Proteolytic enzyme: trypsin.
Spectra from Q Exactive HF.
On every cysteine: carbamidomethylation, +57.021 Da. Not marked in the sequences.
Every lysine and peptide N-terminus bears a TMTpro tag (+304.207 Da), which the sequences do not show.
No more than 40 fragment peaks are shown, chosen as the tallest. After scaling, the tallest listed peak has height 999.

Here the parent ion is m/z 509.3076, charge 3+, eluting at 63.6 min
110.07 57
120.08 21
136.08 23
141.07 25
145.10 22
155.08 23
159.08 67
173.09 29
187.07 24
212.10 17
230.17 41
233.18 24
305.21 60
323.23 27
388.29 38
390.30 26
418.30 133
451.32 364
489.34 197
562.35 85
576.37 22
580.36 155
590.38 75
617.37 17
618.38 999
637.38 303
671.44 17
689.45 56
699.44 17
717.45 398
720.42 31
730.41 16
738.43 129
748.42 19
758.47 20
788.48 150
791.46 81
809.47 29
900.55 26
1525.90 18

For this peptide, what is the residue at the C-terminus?
K, lysine.

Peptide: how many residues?
Residue count: 9.

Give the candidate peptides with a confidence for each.
LAEVATGEK - 0.99

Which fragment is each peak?
m/z 451.32: y1
m/z 580.36: y2
m/z 637.38: y3
m/z 738.43: y4
m/z 809.47: y5
m/z 418.30: b1
m/z 489.34: b2
m/z 618.38: b3
m/z 717.45: b4
m/z 788.48: b5
m/z 562.35: y2-H2O
m/z 720.42: y4-H2O
m/z 791.46: y5-H2O
m/z 699.44: b4-H2O
m/z 390.30: a1
m/z 590.38: a3
m/z 689.45: a4
m/z 141.07: internal-TG-H2O
m/z 145.10: internal-AT-CO
m/z 155.08: internal-AT-H2O
m/z 159.08: internal-TG
m/z 173.09: internal-AT
m/z 187.07: internal-GE
m/z 305.21: whole tag

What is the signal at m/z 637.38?
m/z: 637.38 | Ion: y3 | Description: the last 3 residues (GEK), charge 1+